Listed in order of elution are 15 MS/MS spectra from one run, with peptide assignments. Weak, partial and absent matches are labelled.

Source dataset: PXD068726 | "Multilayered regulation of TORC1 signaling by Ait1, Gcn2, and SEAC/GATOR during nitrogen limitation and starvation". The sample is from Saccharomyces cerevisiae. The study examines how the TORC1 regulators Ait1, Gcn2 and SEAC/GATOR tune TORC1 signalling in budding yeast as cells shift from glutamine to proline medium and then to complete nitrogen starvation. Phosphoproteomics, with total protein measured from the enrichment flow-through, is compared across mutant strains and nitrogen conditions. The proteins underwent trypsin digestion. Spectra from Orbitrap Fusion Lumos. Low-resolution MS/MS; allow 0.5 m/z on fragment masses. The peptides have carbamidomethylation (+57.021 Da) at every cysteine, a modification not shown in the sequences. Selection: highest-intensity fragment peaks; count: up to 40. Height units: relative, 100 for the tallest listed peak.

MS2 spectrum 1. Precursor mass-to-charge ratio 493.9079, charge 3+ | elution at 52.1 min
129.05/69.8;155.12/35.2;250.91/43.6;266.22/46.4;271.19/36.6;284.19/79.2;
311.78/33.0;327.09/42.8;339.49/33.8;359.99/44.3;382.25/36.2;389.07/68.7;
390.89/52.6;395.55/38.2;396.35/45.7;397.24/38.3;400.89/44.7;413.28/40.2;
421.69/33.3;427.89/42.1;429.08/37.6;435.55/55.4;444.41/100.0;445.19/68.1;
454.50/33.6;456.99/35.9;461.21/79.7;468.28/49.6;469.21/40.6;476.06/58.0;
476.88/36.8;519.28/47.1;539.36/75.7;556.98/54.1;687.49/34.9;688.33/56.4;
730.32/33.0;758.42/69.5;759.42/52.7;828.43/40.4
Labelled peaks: 284.19 (y2), 397.24 (y3), 468.28 (y4), 539.36 (y5), 266.22 (y2-H2O), 461.21 (parent-H3PO4+++)
First choice: NSRSS(ph)SELAAIHK, low; else NSRS(ph)SSELAAIHK, very low; else NS(ph)RSSSELAAIHK, very low; else NSRSSS(ph)ELAAIHK, very low

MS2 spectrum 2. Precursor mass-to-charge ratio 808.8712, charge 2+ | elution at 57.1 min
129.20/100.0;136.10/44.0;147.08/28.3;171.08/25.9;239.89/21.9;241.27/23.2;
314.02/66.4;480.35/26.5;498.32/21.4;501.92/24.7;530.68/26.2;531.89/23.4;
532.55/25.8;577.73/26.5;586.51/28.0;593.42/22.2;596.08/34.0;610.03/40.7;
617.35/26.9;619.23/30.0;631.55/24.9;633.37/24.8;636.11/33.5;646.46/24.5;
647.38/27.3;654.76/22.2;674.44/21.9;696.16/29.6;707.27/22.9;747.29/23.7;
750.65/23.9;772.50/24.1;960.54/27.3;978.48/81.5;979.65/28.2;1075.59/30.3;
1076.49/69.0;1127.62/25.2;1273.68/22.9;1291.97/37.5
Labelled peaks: 147.08 (y1), 1076.49 (y9), 129.20 (y1-H2O), 978.48 (y9-H3PO4), 646.46 (y12-H3PO4++), 707.27 (y6-H3PO4 or b7-H2O), 136.10 (imm Y)
First choice: KVPTDPSSS(ph)QEYAK, low; else KVPTDPSS(ph)SQEYAK, very low; else KVPTDPS(ph)SSQEYAK, very low

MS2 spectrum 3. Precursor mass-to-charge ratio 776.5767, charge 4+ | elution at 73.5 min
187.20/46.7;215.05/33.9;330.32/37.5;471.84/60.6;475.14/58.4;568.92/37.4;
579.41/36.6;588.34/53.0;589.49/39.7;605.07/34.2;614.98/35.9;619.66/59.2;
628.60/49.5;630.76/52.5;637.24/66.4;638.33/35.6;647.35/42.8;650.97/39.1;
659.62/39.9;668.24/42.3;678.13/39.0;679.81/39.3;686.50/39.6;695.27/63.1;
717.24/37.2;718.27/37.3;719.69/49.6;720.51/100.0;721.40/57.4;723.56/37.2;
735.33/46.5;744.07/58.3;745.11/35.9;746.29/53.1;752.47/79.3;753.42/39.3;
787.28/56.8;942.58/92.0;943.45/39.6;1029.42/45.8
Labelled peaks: 746.29 (y6), 942.58 (y8), 1029.42 (y9), 637.24 (b11++), 744.07 (b13++), 588.34 (b11-H3PO4++), 695.27 (b13-H3PO4++), 943.45 (y8 iso1)
First choice: ESVHNHS(ph)DGDDVDIPM(ox)DDSPVNEEARK, low; else ES(ph)VHNHSDGDDVDIPM(ox)DDSPVNEEARK, low

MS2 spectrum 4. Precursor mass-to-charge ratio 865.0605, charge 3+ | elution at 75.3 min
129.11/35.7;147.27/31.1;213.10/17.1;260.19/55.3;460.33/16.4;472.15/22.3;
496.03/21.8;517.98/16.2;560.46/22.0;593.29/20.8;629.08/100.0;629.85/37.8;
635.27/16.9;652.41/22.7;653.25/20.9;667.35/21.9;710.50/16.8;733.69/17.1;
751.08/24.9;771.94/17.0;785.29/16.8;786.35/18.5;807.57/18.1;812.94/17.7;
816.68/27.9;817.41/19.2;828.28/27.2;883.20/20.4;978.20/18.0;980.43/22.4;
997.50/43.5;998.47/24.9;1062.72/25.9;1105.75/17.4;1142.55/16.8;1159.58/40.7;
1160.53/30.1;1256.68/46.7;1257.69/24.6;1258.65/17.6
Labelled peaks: 147.27 (y1), 260.19 (y2), 472.15 (y4), 1062.72 (y10), 1159.58 (y11), 1256.68 (y12), 629.08 (y12++), 129.11 (y1-H2O), 1142.55 (y11-NH3), 710.50 (y13-H2O++), 667.35 (b6-NH3), 980.43 (b9-H2O), 1160.53 (y11 iso1), 1257.69 (y12 iso1)
First choice: IKSSTS(ph)VQSSAT(ph)PPSNTSSNPDIK, very low; else IKS(ph)STSVQSSAT(ph)PPSNTSSNPDIK, very low; else IKS(ph)S(ph)TSVQSSATPPSNTSSNPDIK, very low; else IKSS(ph)TSVQSSAT(ph)PPSNTSSNPDIK, very low

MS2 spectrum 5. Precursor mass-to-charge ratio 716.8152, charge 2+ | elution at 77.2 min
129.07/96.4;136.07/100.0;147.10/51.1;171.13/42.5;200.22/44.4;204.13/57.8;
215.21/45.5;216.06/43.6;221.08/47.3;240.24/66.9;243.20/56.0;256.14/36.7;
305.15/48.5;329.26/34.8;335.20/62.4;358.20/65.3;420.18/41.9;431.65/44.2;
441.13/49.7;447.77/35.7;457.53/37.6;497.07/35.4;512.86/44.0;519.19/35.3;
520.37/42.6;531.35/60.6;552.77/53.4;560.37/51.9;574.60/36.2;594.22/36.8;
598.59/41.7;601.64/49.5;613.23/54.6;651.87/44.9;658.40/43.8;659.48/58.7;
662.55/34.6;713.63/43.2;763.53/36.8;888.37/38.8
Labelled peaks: 147.10 (y1), 204.13 (y2), 221.08 (b2), 129.07 (y1-H2O), 658.40 (y7-H3PO4), 335.20 (b3 or y6++)
First choice: YGNLNDSAS(ph)NIGK, low; else YGNLNDS(ph)ASNIGK, low

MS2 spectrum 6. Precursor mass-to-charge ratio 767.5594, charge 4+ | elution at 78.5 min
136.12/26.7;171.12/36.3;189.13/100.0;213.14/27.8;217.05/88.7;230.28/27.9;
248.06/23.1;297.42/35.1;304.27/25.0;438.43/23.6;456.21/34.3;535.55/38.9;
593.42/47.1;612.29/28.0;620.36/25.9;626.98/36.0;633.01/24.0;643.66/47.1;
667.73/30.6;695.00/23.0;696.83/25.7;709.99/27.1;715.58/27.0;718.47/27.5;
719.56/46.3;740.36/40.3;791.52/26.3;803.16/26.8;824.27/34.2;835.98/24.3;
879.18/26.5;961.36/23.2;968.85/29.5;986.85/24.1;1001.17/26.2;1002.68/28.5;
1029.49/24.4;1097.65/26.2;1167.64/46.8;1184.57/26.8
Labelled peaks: 456.21 (y4), 593.42 (y5), 297.42 (y5++), 740.36 (y6), 1097.65 (y9), 1184.57 (y10), 643.66 (y11++), 217.05 (b2), 304.27 (b3), 1167.64 (y20-H3PO4++), 189.13 (a2), 136.12 (imm Y)
First choice: SESCTAADERSYS(ph)EETSEDIFHGHDK, very low; else SESCTAADERS(ph)YSEETSEDIFHGHDK, very low; else SESCTAADERSY(ph)SEETSEDIFHGHDK, very low; else SESCT(ph)AADERSYSEETSEDIFHGHDK, very low

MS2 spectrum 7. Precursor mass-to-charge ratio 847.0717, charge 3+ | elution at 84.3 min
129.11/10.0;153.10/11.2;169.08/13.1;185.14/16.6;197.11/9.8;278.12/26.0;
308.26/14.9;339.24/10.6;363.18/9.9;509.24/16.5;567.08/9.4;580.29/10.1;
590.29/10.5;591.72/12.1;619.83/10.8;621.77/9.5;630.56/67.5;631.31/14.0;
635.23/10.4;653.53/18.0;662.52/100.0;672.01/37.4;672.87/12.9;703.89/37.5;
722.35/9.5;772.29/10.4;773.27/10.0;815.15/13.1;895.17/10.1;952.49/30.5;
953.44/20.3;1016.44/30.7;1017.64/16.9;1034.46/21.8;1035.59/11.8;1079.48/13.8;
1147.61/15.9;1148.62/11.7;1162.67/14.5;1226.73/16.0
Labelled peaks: 590.29 (y5), 1034.46 (y9), 722.35 (y13++), 1016.44 (y9-H2O), 1079.48 (b10-H2O), 129.11 (a1), 1147.61 (y10 or b21++), 1017.64 (y9-H2O iso1), 1035.59 (y9 iso1)
First choice: RSTSNLSS(ph)PSPVVLSNNEQESAR, very low; else RSTSNLS(ph)SPSPVVLSNNEQESAR, very low; else RSTS(ph)NLSSPSPVVLSNNEQESAR, very low; else RS(ph)TSNLSSPSPVVLSNNEQESAR, very low

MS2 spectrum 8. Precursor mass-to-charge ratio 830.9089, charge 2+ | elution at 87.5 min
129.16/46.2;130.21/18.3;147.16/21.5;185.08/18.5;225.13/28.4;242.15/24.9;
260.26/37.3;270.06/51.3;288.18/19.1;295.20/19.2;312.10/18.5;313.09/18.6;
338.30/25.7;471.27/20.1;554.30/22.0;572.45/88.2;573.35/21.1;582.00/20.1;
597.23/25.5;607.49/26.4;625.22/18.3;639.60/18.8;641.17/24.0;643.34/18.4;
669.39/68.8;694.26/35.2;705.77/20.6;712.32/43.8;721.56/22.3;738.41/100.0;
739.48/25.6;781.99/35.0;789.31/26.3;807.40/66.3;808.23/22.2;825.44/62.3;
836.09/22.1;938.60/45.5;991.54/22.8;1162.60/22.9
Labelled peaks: 147.16 (y1), 572.45 (y5), 288.18 (b3), 625.22 (b6), 712.32 (b7), 825.44 (b8), 129.16 (y1-H2O), 242.15 (y2-H2O), 554.30 (y5-H2O), 738.41 (y7-H3PO4), 938.60 (y9-H3PO4), 1162.60 (y11-H3PO4), 582.00 (y11-H3PO4++), 270.06 (b3-H2O), 607.49 (b6-H2O), 807.40 (b8-H2O), 991.54 (b10-H3PO4), 597.23 (a6), 260.26 (y2 or a3), 781.99 (parent-H3PO4++), 573.35 (y5 iso1), 808.23 (b8-H2O iso1)
First choice: ASELSHSLPS(ph)PSQIK, high

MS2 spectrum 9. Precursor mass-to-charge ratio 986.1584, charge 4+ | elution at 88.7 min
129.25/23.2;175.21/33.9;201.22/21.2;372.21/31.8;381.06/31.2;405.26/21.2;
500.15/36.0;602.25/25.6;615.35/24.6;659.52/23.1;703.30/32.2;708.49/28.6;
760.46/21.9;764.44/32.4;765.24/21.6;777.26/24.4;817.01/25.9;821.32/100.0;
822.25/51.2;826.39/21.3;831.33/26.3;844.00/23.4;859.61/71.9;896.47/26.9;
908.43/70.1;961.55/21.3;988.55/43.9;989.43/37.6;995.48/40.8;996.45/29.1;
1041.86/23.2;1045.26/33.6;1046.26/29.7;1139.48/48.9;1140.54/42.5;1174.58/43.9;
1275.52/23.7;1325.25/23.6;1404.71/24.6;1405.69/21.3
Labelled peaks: 175.21 (y1), 405.26 (y3), 764.44 (y7), 821.32 (y8), 908.43 (y9), 995.48 (y10), 1139.48 (y12), 602.25 (b5), 703.30 (b6), 760.46 (b7), 381.06 (b7++), 859.61 (b8), 988.55 (b9), 1174.58 (b11), 1275.52 (b12), 1404.71 (b13), 831.33 (b16++), 1325.25 (y25-H2O++), 822.25 (y8 iso1), 996.45 (y10 iso1), 1140.54 (y12 iso1), 1405.69 (b13 iso1)
First choice: TRDTQTGVEGETEIGSDEEDS(ph)IEDEGSSSGGNSTTER, low; else TRDTQTGVEGETEIGS(ph)DEEDSIEDEGSSSGGNSTTER, very low

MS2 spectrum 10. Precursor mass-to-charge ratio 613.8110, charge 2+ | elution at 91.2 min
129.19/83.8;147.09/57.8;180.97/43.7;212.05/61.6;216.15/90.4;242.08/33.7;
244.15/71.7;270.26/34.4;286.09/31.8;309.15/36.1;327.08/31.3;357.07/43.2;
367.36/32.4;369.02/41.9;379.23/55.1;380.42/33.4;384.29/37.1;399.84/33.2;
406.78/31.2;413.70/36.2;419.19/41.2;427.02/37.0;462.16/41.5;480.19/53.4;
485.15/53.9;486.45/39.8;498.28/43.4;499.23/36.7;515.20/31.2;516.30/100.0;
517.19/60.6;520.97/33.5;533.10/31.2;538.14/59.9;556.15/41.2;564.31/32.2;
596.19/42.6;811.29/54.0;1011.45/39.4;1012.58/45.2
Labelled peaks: 147.09 (y1), 244.15 (y2), 811.29 (y7), 1011.45 (y9), 216.15 (b2), 286.09 (b3-NH3)
First choice: SQSLSVLST(ph)PK, medium; else SQSLSVLS(ph)TPK, very low; else SQSLS(ph)VLSTPK, very low

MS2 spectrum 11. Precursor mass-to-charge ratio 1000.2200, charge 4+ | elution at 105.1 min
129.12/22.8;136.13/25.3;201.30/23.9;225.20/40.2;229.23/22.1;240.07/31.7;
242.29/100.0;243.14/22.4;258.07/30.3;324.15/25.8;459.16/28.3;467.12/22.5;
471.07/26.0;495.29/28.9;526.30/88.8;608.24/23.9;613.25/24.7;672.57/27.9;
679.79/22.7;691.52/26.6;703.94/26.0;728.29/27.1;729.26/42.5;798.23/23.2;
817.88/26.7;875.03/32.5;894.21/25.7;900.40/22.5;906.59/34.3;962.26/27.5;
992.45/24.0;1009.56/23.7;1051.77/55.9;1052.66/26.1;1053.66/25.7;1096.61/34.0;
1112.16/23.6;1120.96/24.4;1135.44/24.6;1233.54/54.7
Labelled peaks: 459.16 (y4), 728.29 (y7), 1051.77 (y10), 526.30 (y10++), 1233.54 (y22++), 242.29 (b2), 129.12 (y1-H2O), 613.25 (y6-H2O), 225.20 (b2-NH3), 324.15 (b3-NH3), 495.29 (b5-H2O), 136.13 (imm Y), 1052.66 (y10 iso1)
First choice: IQVATTTYEDNVTPQTDDNFVSNS(ph)PEPPEPATPSKK, very low; else IQVATTTYEDNVT(ph)PQTDDNFVSNSPEPPEPATPSKK, very low; else IQVATTTY(ph)EDNVTPQTDDNFVSNSPEPPEPATPSKK, very low

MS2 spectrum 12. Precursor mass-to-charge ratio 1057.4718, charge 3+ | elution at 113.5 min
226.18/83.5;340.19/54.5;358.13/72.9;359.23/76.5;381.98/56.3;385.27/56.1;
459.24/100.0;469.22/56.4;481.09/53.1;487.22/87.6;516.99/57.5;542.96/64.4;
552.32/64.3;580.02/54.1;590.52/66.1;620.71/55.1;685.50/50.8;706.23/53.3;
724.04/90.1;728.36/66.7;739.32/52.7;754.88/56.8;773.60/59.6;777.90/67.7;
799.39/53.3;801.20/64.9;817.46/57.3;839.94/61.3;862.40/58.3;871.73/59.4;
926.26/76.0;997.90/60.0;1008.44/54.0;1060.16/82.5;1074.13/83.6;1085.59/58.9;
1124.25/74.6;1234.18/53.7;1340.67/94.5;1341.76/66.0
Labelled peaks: 358.13 (y3), 487.22 (y4), 728.36 (y6), 799.39 (y7), 1340.67 (y12), 1085.59 (b21++), 226.18 (y2-H2O), 340.19 (y3-H2O), 1341.76 (y12 iso1)
First choice: S(ph)SEVSSQDPDSGVAGEFAPQNTTAQLENPK, very low; else SS(ph)EVSSQDPDSGVAGEFAPQNTTAQLENPK, very low; else SSEVS(ph)SQDPDSGVAGEFAPQNTTAQLENPK, very low; else SSEVSSQDPDS(ph)GVAGEFAPQNTTAQLENPK, very low

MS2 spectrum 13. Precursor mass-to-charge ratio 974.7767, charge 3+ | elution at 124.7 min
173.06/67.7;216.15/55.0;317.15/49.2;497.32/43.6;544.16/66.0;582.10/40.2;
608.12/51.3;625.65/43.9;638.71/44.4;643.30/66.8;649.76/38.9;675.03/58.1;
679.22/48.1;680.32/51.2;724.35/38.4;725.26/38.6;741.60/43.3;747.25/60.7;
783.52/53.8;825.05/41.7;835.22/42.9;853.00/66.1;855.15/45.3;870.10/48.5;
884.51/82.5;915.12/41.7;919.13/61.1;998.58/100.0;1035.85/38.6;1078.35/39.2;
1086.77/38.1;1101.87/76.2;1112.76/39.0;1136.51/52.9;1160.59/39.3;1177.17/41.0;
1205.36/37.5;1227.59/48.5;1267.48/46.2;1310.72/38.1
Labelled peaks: 317.15 (y3), 747.25 (y7), 884.51 (y8), 1112.76 (y10), 1227.59 (y11), 919.13 (y16++), 173.06 (a2)
First choice: TVTNVEDLDVAEEVT(ph)DIDHDTVDAAR, low; else TVT(ph)NVEDLDVAEEVTDIDHDTVDAAR, very low; else T(ph)VTNVEDLDVAEEVTDIDHDTVDAAR, very low

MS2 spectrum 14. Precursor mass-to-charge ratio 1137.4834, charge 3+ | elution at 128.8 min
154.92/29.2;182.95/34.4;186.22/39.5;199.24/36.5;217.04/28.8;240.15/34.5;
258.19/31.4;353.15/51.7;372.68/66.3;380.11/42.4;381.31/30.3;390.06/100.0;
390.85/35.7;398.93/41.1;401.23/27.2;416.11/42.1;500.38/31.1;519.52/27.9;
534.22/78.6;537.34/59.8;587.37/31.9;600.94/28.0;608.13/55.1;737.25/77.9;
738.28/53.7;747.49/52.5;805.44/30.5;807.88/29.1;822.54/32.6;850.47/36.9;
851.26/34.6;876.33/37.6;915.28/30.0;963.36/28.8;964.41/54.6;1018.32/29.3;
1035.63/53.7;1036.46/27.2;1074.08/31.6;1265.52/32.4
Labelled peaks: 390.06 (y3), 537.34 (y4), 608.13 (y5), 737.25 (y6), 850.47 (y7), 964.41 (y8), 1035.63 (y9), 1265.52 (y11), 416.11 (b4), 1018.32 (y9-NH3), 1036.46 (y9 iso1)
First choice: QASELPS(ph)SFDVNEGDGSESEETANIEAFNEK, low; else QASELPSS(ph)FDVNEGDGSESEETANIEAFNEK, very low; else QASELPSSFDVNEGDGSES(ph)EETANIEAFNEK, very low; else QASELPSSFDVNEGDGS(ph)ESEETANIEAFNEK, very low

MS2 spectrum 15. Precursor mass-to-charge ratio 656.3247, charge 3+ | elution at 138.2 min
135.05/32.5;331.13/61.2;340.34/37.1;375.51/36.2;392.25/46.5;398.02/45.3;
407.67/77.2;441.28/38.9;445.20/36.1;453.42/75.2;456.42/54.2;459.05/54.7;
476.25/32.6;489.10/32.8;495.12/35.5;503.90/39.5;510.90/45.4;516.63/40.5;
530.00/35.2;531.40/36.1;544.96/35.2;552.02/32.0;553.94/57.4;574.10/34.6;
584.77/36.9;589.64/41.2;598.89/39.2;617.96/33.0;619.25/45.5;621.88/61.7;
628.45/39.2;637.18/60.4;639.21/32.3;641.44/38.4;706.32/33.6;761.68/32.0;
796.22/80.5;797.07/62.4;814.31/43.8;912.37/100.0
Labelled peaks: 331.13 (y3), 912.37 (y8), 456.42 (y8++), 641.44 (b11++)
First choice: INFEPILEVPETSS(ph)PSK, medium; else INFEPILEVPETS(ph)SPSK, very low; else INFEPILEVPET(ph)SSPSK, very low